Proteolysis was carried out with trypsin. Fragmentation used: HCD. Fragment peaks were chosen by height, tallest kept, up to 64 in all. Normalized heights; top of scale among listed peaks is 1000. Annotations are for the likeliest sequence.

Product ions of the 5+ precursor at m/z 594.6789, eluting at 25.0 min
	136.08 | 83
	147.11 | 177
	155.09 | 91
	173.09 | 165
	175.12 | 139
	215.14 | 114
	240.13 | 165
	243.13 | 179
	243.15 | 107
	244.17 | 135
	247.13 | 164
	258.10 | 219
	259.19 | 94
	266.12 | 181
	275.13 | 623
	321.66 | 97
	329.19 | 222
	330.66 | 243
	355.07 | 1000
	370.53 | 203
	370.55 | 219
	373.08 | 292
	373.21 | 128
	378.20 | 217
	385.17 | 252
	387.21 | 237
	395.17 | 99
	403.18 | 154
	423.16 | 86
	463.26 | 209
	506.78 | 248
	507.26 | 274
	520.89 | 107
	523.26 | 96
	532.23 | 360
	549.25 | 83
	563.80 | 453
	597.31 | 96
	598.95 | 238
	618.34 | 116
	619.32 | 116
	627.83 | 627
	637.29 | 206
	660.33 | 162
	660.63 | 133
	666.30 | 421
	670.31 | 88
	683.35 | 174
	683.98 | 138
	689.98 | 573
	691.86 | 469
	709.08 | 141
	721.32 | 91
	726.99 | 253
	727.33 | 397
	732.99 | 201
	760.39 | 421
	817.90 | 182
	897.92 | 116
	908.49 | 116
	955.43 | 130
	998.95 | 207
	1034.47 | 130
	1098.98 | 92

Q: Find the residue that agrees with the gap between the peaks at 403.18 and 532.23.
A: A residue mass of 129.04, that of glutamate (E), matches the observed gap of 129.05.

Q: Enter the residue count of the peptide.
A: Residues: 25.

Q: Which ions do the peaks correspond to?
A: 175.12 [y1] | 329.19 [y3] | 243.15 [y4++] | 463.26 [y8++] | 506.78 [y9++] | 563.80 [y10++] | 627.83 [y11++] | 691.86 [y12++] | 760.39 [y13++] | 507.26 [y13+++] | 817.90 [y14++] | 897.92 [y15++] | 598.95 [y15+++] | 955.43 [y16++] | 637.29 [y16+++] | 998.95 [y17++] | 666.30 [y17+++] | 1034.47 [y18++] | 689.98 [y18+++] | 1098.98 [y19++] | 732.99 [y19+++] | 275.13 [b2] | 403.18 [b3] | 532.23 [b4] | 660.33 [b5] | 330.66 [b5++] | 387.21 [b6++] | 597.31 [y5-NH3] | 908.49 [y8-NH3] | 619.32 [y11-NH3++] | 683.35 [y12-NH3++] | 385.17 [b3-H2O] | 321.66 [b5-H2O++] | 378.20 [b6-H2O++] | 247.13 [a2] | 215.14 [internal-TL] | 243.13 [internal-LE] | 266.12 [internal-HQ] | 395.17 [internal-HQE] | 523.26 [internal-HQEK]

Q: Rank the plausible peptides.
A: HHQEKLEASDC[Carbamidomethyl]DHQQNSPTLERPGR
Est. probability: 0.99
Other possibilities: none in contention

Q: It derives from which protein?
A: Nicotinamide/nicotinic acid mononucleotide adenylyltransferase 1 (NMNAT1, Q9HAN9), residues 101 to 125.

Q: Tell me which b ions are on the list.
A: b2, b3, b4, b5 and b6.

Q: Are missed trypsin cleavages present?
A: No cut occurred after K5, so the count is 1.